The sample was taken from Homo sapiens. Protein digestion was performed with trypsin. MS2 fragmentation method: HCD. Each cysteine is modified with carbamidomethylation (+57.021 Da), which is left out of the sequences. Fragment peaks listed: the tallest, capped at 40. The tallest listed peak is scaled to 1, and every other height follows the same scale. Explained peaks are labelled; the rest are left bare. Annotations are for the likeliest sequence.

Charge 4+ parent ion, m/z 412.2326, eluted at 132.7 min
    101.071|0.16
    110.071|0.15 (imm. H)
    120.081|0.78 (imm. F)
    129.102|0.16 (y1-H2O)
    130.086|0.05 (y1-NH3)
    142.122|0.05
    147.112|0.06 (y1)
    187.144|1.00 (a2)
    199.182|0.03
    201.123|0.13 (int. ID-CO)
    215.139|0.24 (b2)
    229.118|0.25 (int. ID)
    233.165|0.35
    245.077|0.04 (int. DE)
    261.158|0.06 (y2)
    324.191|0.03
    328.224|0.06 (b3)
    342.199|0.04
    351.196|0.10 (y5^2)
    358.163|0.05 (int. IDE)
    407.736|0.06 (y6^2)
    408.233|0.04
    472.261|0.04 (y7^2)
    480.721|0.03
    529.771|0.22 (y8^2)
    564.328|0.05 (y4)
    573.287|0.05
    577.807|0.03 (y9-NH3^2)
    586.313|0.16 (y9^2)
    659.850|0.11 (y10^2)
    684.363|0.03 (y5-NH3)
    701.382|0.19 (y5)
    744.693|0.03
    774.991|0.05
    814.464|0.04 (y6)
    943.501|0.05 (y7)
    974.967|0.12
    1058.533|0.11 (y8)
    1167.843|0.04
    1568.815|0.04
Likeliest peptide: TILFIDEIHRFNK (confidence 99%)
Formula: C77H120N20O20
Calculated mass: 1644.8988 Da
Error: +1.5 ppm
Bonds covered: 10 of 12
From protein: ATPase WRNIP1 (WRNIP1, Q96S55)
Location: 323-335
Measured neutral mass: 1644.901 Da